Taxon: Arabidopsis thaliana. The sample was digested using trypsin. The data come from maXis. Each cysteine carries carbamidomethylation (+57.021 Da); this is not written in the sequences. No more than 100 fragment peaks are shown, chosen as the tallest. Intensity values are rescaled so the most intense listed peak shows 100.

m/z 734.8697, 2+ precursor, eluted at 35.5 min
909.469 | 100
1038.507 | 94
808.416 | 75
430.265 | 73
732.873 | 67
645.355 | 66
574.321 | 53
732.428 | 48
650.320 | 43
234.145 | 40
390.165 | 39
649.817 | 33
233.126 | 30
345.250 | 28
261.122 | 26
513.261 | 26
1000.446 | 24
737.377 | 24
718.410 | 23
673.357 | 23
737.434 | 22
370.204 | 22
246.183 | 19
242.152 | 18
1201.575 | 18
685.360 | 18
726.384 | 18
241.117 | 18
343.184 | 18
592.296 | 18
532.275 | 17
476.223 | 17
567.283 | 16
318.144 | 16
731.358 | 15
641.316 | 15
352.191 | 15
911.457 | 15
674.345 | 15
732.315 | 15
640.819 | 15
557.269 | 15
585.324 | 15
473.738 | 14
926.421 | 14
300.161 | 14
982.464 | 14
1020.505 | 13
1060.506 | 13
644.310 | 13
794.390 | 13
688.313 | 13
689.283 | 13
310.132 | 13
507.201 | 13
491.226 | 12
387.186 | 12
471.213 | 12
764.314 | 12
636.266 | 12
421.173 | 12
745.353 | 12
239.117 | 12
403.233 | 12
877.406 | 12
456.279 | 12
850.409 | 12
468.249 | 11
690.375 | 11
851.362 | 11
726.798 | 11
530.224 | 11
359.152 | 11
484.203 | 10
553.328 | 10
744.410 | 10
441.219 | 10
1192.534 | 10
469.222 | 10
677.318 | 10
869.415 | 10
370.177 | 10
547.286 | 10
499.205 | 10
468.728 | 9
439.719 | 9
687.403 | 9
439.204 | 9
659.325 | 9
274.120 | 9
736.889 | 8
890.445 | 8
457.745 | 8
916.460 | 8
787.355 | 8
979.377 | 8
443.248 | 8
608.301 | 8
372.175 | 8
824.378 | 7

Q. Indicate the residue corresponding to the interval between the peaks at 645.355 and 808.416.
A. A difference of 163.061 is observed; it matches tyrosine (Y), residue mass 163.063.

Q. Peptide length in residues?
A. Peptide length = 14 residues.

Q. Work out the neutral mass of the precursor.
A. Result 1467.725 Da; calc: (m/z − 1.00728) × 2.

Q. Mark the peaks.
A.
m/z 234.145: y2 +SK
m/z 430.265: y4 +PV
m/z 574.321: y6 +GS
m/z 645.355: y7 +A
m/z 808.416: y8 +Y
m/z 909.469: y9 +T
m/z 1038.507: y10 +E
m/z 1201.575: y11 +Y
m/z 649.817: y12++ +P
m/z 824.378: b7
m/z 1020.505: y10-H2O
m/z 640.819: y12-H2O++
m/z 877.406: b8-H2O
m/z 318.144: int GPY
m/z 390.165: int PYE
m/z 641.316: y12-H2O++ isotope
m/z 650.320: y12++ isotope

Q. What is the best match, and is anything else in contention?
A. {"LGPYETYAGSPVSK": 0.99}

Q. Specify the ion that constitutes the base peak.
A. The ion y9 gives the peak at m/z 909.469; it corresponds to the last 9 residues (TYAGSPVSK), charge 1+.